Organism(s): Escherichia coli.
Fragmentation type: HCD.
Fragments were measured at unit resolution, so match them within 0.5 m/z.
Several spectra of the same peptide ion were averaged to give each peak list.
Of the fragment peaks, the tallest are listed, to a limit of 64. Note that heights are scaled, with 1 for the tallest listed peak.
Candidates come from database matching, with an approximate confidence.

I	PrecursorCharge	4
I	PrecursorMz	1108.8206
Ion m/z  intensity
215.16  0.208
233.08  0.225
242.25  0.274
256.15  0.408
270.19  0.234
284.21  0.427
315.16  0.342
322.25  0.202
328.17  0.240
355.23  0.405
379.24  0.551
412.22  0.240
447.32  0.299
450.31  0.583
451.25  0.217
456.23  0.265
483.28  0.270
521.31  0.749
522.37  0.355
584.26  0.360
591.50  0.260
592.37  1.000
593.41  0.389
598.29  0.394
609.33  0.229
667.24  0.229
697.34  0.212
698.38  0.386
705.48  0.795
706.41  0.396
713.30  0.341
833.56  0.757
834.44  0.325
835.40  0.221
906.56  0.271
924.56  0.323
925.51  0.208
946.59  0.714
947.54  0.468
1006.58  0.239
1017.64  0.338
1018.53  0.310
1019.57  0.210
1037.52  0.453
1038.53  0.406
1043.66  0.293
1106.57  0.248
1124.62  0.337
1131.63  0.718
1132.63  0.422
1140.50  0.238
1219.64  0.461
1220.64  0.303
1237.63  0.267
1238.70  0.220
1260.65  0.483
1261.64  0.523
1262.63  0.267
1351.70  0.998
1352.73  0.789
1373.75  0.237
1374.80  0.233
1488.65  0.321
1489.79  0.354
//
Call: MTITPATHAISINPATGEQLSVLPWAGADDIENALQLAAAGFR (prob. 99%)
Formula: C196H311N53O62S | Share of listed intensity explained: 66% | Cleavages seen: 20 of 42 | Protein match: Succinate semialdehyde dehydrogenase [NAD(P)+] Sad (sad, P76149) | Residues the ladder does not order: M1-T2, I3-T4, P5-A9, P14-L23, P24-D30, F42-R43
Peak assignments: {"y6": 592.37, "b13": 1351.70, "y7": 705.48, "b13 13C": 1352.73, "y8": 833.56, "y5": 521.31, "y11": 1131.63, "y9": 946.59, "y4": 450.31, "y3": 379.24, "y12": 1260.65, "y9 13C": 947.54, "b12-H2O": 1219.64, "b10": 1037.52, "y11 13C": 1132.63, "y7 13C": 706.41, "y6 13C": 593.41, "b7-H2O": 698.38, "y10": 1017.64, "b11": 1124.62, "y8 13C": 834.44, "b9": 924.56, "b12-H2O 13C": 1220.64, "b4": 447.32, "y20++": 1043.66, "b9-H2O": 906.56, "b12": 1237.63, "b11-H2O": 1106.57, "b3-H2O": 328.17, "y13": 1373.75, "y13 13C": 1374.80, "b2": 233.08, "b12 13C": 1238.70, "y4 13C": 451.25, "b2-H2O": 215.16, "b9 13C": 925.51, "y2": 322.25}